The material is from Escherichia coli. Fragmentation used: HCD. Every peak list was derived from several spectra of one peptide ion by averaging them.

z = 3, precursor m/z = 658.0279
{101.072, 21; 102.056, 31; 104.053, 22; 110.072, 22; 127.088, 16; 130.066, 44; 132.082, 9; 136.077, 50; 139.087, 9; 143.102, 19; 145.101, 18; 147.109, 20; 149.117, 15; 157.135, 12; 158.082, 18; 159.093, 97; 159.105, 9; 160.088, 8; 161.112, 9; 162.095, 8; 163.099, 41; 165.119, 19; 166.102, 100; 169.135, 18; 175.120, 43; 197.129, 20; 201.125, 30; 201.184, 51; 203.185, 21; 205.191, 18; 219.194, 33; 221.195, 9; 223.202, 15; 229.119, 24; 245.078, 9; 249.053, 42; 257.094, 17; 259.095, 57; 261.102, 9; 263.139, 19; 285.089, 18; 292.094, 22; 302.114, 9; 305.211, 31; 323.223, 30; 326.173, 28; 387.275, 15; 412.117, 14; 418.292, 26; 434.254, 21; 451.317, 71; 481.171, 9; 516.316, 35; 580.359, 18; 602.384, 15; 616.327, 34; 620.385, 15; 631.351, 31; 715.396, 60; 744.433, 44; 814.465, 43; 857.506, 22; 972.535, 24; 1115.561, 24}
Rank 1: [iTRAQ8plex]-E[Glu->pyro-Glu]EAVVWDILDEVIR
Posterior probability: 0.99
Other possibilities: none
Mods: an iTRAQ 8-plex tag on the N-terminus and cyclisation to pyroglutamate on E1; Explained intensity: 31%; Protein match: DNA-directed RNA polymerase subunit beta' (rpoC, P0A8T7); Protein's organism: Escherichia coli; Residues whose order the peaks leave open: E1-A3, V12-I13
Marked peaks: 102.056 imm. E; 159.093 imm. W; 175.120 y1; 305.211 whole tag; 387.275 y3; 516.316 y4; 616.327 b3; 631.351 y5; 715.396 b4; 744.433 y6; 814.465 b5; 857.506 y7; 972.535 y8; 1115.561 b7